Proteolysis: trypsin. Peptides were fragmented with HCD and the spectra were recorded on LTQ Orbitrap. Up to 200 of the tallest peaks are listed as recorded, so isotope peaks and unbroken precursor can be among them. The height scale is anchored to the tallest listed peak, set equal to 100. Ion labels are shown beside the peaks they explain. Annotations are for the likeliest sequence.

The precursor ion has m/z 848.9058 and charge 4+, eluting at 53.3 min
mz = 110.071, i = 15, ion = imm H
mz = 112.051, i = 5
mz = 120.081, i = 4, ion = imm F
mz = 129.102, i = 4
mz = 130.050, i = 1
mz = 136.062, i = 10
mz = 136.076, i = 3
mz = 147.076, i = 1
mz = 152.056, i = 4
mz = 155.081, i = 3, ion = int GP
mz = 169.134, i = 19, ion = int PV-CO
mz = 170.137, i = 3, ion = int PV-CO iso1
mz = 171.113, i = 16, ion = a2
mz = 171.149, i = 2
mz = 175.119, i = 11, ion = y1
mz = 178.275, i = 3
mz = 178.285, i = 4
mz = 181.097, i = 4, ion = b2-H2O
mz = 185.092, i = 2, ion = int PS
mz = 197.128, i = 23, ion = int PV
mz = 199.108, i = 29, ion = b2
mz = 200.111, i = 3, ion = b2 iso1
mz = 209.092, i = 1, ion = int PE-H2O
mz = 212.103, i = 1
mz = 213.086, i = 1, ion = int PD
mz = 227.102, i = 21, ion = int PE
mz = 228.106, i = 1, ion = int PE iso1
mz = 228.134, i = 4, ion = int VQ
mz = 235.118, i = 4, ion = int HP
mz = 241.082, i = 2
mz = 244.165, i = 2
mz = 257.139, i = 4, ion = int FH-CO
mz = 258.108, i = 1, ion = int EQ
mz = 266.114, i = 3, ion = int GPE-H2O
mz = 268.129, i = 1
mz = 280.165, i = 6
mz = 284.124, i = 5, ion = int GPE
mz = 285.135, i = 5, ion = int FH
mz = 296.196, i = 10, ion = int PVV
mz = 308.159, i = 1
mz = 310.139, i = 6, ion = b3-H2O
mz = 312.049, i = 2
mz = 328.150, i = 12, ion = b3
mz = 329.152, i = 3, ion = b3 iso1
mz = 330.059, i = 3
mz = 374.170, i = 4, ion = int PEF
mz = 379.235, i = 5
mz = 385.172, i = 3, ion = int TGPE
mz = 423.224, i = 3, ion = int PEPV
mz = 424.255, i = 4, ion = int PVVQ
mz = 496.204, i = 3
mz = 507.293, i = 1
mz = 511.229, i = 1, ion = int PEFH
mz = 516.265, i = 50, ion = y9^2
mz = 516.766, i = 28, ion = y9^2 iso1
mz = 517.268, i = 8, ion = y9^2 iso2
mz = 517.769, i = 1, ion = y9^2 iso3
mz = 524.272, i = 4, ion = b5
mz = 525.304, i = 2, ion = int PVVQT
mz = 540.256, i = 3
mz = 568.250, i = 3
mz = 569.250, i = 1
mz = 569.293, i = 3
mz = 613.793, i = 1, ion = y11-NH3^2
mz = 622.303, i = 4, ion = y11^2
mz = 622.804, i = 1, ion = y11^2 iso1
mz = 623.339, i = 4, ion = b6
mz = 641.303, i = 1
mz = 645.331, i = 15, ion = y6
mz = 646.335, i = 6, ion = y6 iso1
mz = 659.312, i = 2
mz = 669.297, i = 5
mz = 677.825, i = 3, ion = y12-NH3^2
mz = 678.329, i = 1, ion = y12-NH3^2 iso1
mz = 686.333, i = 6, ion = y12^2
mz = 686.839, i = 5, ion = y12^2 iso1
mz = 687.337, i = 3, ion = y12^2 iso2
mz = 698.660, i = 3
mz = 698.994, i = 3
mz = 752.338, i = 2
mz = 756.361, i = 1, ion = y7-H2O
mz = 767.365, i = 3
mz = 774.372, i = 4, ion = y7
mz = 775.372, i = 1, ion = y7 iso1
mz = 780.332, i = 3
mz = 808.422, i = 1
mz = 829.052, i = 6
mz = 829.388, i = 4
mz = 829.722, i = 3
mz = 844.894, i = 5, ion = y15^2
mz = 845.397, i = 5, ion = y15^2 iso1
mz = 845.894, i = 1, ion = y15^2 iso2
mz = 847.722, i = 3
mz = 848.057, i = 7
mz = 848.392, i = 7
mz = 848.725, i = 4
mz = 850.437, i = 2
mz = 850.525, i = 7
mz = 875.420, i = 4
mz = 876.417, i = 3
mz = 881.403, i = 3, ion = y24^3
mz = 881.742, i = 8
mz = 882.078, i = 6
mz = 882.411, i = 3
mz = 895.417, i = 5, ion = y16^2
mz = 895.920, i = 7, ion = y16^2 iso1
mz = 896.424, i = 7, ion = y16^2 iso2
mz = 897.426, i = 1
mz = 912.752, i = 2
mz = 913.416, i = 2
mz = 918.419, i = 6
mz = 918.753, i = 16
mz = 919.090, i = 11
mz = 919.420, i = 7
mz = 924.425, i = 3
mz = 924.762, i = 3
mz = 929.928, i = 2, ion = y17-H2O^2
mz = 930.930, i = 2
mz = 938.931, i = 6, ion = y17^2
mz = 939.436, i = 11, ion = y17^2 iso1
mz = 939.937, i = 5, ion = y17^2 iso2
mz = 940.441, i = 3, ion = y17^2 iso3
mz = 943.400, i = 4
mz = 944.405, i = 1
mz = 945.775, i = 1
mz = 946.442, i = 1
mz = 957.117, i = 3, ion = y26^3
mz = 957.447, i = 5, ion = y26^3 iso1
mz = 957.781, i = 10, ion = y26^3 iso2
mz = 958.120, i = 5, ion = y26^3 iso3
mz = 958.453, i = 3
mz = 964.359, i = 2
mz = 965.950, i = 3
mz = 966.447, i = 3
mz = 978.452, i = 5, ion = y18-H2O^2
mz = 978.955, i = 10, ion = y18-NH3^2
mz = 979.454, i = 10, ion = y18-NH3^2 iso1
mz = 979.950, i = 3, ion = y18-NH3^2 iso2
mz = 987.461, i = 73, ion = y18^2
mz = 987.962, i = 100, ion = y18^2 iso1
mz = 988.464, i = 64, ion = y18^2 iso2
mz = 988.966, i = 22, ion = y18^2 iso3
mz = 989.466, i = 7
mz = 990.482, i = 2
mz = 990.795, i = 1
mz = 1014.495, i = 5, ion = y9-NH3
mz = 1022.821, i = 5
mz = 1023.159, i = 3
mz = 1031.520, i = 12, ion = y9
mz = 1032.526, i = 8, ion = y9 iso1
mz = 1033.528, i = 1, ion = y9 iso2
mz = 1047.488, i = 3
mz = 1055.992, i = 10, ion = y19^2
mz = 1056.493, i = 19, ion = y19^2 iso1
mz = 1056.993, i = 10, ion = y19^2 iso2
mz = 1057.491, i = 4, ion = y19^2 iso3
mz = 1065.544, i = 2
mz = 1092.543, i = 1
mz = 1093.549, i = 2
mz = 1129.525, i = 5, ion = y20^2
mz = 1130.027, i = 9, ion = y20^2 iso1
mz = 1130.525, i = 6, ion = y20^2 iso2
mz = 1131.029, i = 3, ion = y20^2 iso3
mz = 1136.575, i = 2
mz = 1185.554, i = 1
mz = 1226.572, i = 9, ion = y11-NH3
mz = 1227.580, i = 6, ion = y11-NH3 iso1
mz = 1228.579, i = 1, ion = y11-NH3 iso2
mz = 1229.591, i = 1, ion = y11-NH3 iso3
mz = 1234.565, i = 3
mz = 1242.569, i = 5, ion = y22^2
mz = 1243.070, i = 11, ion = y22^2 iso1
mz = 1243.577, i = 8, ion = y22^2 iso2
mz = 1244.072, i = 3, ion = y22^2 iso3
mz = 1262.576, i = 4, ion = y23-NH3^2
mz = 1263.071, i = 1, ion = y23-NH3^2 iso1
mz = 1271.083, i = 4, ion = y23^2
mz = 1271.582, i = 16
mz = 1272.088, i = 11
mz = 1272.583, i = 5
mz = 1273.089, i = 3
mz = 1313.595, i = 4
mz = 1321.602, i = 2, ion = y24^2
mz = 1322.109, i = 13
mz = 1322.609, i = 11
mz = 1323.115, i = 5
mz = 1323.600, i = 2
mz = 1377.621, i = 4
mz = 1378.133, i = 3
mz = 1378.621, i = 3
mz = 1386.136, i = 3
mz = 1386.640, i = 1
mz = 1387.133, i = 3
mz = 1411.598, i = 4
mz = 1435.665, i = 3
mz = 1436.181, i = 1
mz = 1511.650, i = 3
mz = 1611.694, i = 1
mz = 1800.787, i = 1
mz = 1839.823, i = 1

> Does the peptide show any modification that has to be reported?
No modification to report.

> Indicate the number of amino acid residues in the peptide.
Number of residues: 31.

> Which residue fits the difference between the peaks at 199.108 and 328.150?
The distance between the peaks is 129.042, which fits the residue mass of glutamate (E), 129.043.

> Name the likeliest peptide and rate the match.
{"TPEPVVQTGPEFHPSTSTEQPDTREPSSQAR": "confident"}

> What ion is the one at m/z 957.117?
Peak at m/z 957.117, assigned y26^3: the last 26 residues (VQTGPEFHPSTSTEQPDTREPSSQAR), charge 3+.

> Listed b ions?
b2, b3, b5 and b6.

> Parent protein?
Mediator of DNA damage checkpoint protein 1 (Mdc1, Q5PSV9), residues 1252 to 1282.

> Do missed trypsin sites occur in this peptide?
The number of missed sites is 1: after R24.